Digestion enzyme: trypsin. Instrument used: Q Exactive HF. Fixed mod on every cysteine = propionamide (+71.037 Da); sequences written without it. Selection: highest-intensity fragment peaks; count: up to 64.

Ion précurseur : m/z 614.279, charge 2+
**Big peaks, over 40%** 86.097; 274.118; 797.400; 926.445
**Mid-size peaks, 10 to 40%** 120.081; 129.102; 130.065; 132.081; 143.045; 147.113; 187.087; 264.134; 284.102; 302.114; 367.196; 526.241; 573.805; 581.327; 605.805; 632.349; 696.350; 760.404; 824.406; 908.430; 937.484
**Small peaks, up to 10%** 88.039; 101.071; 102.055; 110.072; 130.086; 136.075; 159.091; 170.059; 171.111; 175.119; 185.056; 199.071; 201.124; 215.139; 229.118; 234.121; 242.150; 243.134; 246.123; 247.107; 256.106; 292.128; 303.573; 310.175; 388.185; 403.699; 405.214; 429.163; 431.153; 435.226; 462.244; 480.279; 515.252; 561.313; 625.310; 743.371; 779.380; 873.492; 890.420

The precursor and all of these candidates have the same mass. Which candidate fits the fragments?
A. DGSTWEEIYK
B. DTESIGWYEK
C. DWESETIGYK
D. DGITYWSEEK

Best fit: C

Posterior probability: 0.99
Identified fragments: 147.11 (y1), 310.18 (y2), 367.20 (y3), 480.28 (y4), 581.33 (y5), 797.40 (y7), 926.45 (y8), 302.11 (b2), 431.15 (b3), 129.10 (y1-H2O), 130.09 (y1-NH3), 779.38 (y7-H2O), 908.43 (y8-H2O), 284.10 (b2-H2O), 88.04 (a1), 274.12 (a2), 171.11 (internal-IG), 215.14 (internal-TI), 435.23 (internal-TIGY), 86.10 (immonium L/I), 102.06 (immonium E), 136.08 (immonium Y), 159.09 (immonium W)
Further peaks fit a co-eluting peptide: QYLQAVGM(+15.99)FR (2+), giving 175.12 (y1), 292.13 (b2), 405.21 (b3), 526.24 (y4), 625.31 (y5), 696.35 (y6), 824.41 (y7), 937.48 (y8)